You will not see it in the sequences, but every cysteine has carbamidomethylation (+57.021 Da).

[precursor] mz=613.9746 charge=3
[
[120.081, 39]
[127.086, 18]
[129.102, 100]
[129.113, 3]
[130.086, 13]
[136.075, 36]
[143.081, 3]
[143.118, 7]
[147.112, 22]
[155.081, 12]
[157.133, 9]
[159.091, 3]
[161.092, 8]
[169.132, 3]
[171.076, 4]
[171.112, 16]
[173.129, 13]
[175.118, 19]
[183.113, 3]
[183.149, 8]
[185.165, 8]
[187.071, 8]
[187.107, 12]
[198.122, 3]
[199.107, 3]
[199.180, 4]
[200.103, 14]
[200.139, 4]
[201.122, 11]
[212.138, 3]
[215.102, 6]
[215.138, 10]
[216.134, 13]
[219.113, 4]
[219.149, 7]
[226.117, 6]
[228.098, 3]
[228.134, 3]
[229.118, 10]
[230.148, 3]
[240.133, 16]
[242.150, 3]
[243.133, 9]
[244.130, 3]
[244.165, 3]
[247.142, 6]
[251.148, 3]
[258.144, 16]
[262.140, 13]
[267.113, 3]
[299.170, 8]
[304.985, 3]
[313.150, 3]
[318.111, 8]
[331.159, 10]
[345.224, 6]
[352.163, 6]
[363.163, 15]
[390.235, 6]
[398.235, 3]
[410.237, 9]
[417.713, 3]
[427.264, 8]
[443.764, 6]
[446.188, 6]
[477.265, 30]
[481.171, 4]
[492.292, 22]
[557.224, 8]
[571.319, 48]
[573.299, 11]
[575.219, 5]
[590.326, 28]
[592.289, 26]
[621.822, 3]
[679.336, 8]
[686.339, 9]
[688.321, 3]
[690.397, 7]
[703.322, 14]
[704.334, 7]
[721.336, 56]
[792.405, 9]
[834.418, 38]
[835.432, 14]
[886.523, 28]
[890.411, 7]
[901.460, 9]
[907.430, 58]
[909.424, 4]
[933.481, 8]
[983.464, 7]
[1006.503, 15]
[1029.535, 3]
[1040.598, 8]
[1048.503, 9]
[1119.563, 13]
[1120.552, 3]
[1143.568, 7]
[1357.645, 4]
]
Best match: KVAQYMADVLEDSKDK
Confidence: 98%
Alternatives: none
Modified residues: none
Molecular formula: C79H130N20O28S
Theoretical neutral mass: 1838.9084 Da
Precursor error: -3.5 ppm
Matched intensity: 52%
Backbone bonds with an ion: 12 of 15
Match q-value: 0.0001
Protein: V-type proton ATPase subunit C 1 (Atp6v1c1, Q9Z1G3)
Location: 71-86
Protein's organism: Mus musculus
Order not fixed by the main ion series: K1-Q4
Matched peaks:
y1-H2O: 129.102
y1-NH3: 130.086
Y immonium: 136.075
y1: 147.112
y3-NH3++: 187.107
y2-H2O: 244.130
y2: 262.140
internal VAQ: 299.170
internal DSK-H2O: 313.150
internal MAD: 318.111
internal DSK: 331.159
y6-H2O++: 352.163
internal AQY: 363.163
y3: 390.235
b4-NH3: 410.237
y7++: 417.713
b4: 427.264
internal DSKD: 446.188
y4: 477.265
internal YMAD: 481.171
b5-NH3: 573.299
b5: 590.326
y5: 592.289
y6-H2O: 703.322
b6-NH3: 704.334
y6: 721.336
b7: 792.405
y7: 834.418
b8-NH3: 890.411
b8: 907.430
y8: 933.481
b9: 1006.503
y9: 1048.503
y10: 1119.563
Likely interfering peptide: IGSLIDVNQSKDPEGLR, charge 3, m/z 614.33; its peaks: b2 171.112, y1 175.118, b3 258.144, y3 345.224, y5 571.319, y9 1029.535, y10 1143.568

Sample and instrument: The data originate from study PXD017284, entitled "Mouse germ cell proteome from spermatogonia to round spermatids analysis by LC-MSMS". Material from Mus musculus was analysed. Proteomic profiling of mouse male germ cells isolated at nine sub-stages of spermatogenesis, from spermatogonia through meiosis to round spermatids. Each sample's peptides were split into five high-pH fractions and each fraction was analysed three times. The sample: material: male germ cells; fraction: fraction 2. The protein sample was treated with trypsin for digestion. Run on Q Exactive HF, fragmented with HCD.